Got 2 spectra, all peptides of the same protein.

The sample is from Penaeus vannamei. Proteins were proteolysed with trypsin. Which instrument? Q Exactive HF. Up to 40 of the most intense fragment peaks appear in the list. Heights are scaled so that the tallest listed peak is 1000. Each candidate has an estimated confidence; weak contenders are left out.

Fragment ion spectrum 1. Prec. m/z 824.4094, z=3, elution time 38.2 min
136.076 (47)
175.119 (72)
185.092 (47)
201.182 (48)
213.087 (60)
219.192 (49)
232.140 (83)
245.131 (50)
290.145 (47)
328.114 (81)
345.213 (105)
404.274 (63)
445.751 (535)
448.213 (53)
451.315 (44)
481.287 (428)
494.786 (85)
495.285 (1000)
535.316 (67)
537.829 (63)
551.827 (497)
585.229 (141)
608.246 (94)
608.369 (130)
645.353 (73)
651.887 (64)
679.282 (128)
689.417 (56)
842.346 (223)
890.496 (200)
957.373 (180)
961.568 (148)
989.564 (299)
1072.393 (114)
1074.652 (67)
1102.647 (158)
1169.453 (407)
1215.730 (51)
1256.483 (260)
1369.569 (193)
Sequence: (+304.21)-RLDSNVILSPDDYAC(+57.02)SEGR
Probability correct: 99%
Annotation: 175.119: y1+; 232.140: y2+; 448.213: y4+; 608.246: y5+; 679.282: y6+; 842.346: y7+; 957.373: y8+; 1072.393: y9+; 1169.453: y10+; 585.229: y10++; 1256.483: y11+; 1369.569: y12+; 689.417: b3+; 345.213: b3++; 890.496: b5+; 445.751: b5++; 989.564: b6+; 495.285: b6++; 1102.647: b7+; 551.827: b7++; 1215.730: b8+; 608.369: b8++; 651.887: b9++; 961.568: a6+; 1074.652: a7+; 185.092: internal SP; 213.087: internal PD; 328.114: internal PDD; 136.076: Imm-Y

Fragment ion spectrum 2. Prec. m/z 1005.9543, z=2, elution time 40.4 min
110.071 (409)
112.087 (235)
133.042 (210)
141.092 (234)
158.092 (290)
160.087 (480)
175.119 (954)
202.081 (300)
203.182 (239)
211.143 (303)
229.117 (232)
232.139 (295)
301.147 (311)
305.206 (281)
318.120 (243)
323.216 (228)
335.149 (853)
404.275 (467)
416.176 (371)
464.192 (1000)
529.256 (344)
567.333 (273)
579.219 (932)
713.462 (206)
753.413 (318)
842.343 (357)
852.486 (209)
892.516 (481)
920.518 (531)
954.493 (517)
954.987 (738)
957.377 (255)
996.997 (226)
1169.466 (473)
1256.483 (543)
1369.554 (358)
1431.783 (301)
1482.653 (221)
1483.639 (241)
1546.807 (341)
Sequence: LDSNVILSPDDYAC(+57.02)SEGR
Probability correct: 99%
Annotation: 175.119: y1+; 232.139: y2+; 842.343: y7+; 957.377: y8+; 1169.466: y10+; 1256.483: y11+; 1369.554: y12+; 1482.653: y13+; 229.117: b2+; 529.256: b5+; 158.092: y1-NH3+; 416.176: internal DSNV; 112.087: Imm-R-NH3; 133.042: Imm-C(cam)

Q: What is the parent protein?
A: Uncharacterized protein (C7M84_002122, A0A3R7N7C0).

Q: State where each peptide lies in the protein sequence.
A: RLDSNVILSPDDYACSEGR (145-163), LDSNVILSPDDYACSEGR (146-163).

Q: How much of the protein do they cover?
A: Coverage: 19 of 287 residues, 7%.